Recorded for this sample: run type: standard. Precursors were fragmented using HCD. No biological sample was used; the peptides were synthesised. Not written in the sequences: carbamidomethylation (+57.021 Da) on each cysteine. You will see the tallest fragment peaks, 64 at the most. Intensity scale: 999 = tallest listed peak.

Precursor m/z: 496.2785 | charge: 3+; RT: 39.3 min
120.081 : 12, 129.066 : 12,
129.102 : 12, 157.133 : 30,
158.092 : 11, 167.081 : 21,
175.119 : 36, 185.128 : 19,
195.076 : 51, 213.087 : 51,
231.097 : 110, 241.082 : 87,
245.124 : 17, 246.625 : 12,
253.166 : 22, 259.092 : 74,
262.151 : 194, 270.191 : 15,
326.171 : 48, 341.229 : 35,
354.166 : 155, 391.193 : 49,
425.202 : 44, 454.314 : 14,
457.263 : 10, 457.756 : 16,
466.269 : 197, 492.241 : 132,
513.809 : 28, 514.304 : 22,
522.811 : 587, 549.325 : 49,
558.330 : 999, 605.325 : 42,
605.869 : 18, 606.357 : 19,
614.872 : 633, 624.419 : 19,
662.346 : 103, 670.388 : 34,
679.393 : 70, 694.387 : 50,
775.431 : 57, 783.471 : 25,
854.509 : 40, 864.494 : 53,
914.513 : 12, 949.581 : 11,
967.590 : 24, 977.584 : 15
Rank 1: EELALRIGLTESR
Estimated confidence: 99%
Elemental formula: C63H111N19O22 | Calculated mass: 1485.8151 Da | Precursor mass error: -1.0 ppm | Matched intensity: 92% | Bond coverage: 12 of 12
Annotation: y10++ (558.330), y11++ (614.872), y9++ (522.811), y8++ (466.269), y2 (262.151), b3-H2O (354.166), y4 (492.241), a2 (231.097), y6 (662.346), b2-H2O (241.082), b2 (259.092), y12++ (679.393), y7 (775.431), b8-H2O (864.494), b6-H2O (694.387), y10-H2O++ (549.325), y3 (391.193), b4-H2O (425.202), y5 (605.325), y1 (175.119), int(ALR) (341.229), y12-H2O++ (670.388), int(LA-CO) (157.133), y9-H2O++ (513.809), int(LA) (185.128), y11-NH3++ (606.357), y11-H2O++ (605.869), y2-NH3 (245.124), y8-NH3++ (457.756), int(LR) (270.191), b9-H2O (977.584), int(LALR) (454.314), y8-NH3 (914.513), y4++ (246.625), y1-NH3 (158.092), y8-H2O++ (457.263)